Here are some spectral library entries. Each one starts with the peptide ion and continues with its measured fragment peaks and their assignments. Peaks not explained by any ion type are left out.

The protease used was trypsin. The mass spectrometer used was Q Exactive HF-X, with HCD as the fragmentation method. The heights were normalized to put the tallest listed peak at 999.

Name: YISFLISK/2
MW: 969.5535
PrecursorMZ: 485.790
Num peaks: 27
120.082 29 imm(F)
129.104 63 y1-H2O
130.088 22 y1-NH3
136.077 999 imm(Y)
147.115 58 y1
199.183 20 int. LI-CO
201.126 27 int. IS
207.115 29 int. SF-CO
216.137 30 y2-H2O
227.178 12 int. LI
234.148 196 y2
235.111 140 int. SF
249.163 934 a2
261.161 21 int. FL
277.158 96 b2
314.212 18 int. LIS
329.224 10 y3-H2O
330.185 24 int. ISF-H2O
347.232 143 y3
348.196 335 int. ISF
364.192 12 b3
460.318 74 y4
607.388 48 y5
676.411 22 y6-H2O
694.421 679 y6
789.498 14 y7-H2O
807.507 96 y7
Assignment confidence: 0.99

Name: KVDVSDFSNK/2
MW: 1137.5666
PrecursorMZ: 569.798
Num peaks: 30
101.109 54 a1
120.082 36 imm(F)
129.104 999 y1-H2O
130.088 102 y1-NH3
147.115 214 y1
200.178 25 a2
210.163 34 b2-H2O
211.146 39 b2-NH3
228.174 61 b2
244.132 56 y2-NH3
261.159 98 y2
325.190 26 b3-H2O
326.176 26 b3-NH3
343.202 54 b3
348.192 82 y3
414.277 30 a4
417.167 30 int. DVSD
442.271 46 b4
495.262 144 y4
560.797 47 p-H2O++
561.285 139 p-NH3++
610.290 34 y5
644.333 83 b6
697.323 139 y6
791.399 31 b7
796.392 108 y7
861.404 18 b8-NH3
894.396 20 y8-NH3
911.422 422 y8
1010.492 246 y9
Assignment confidence: 0.99

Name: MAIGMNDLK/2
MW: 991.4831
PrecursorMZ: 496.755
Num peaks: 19
104.055 518 imm(M)
129.104 252 y1-H2O
130.088 57 y1-NH3
147.115 138 y1
175.092 860 a2
203.087 749 b2
242.153 57 int. AIG
260.200 269 y2
316.171 63 b3
343.164 60 int. NDL
375.226 67 y3
395.715 45 y7++
418.142 168 int. GMND
489.275 126 y4
620.314 106 y5
677.337 999 y6
773.401 48 y7-NH3
790.422 644 y7
861.459 369 y8
Assignment confidence: 0.99

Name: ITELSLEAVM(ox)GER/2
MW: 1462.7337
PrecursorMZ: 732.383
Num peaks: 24
102.056 105 imm(E)
175.121 309 y1
187.147 480 a2
197.131 631 b2-H2O
215.142 641 b2
312.158 109 int. ELS-H2O
326.175 895 b3-H2O
330.169 99 int. ELS
344.186 599 b3
361.186 191 y3
431.217 89 int. TELS
526.289 151 b5-H2O
607.293 250 y5
614.334 201 y6-CH4SO
678.335 516 y6
743.373 262 y7-CH4SO
807.377 687 y7
856.466 200 y8-CH4SO
903.436 114 y8-NH3
920.471 839 y8
943.495 442 y9-CH4SO
1007.495 999 y9
1120.580 340 y10
1249.621 239 y11
Assignment confidence: 0.99

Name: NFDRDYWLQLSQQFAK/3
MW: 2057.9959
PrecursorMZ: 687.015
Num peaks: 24
101.072 322 imm(Q)
112.089 180 imm(R-NH3)
120.082 258 imm(F)
129.104 179 y1-H2O
136.077 235 imm(Y)
147.115 242 y1
159.094 774 imm(W)
218.152 185 y2
234.126 216 a2
365.221 235 y3
466.262 194 y8-H2O++
493.290 159 y4
499.219 153 b7++
555.759 190 b8++
621.347 129 y5
648.288 149 b5
708.376 944 y6
811.343 511 b6
821.460 759 y7
932.498 395 y8-NH3
949.516 450 y8
997.429 999 b7
1110.502 381 b8
1238.557 189 b9
Assignment confidence: 0.99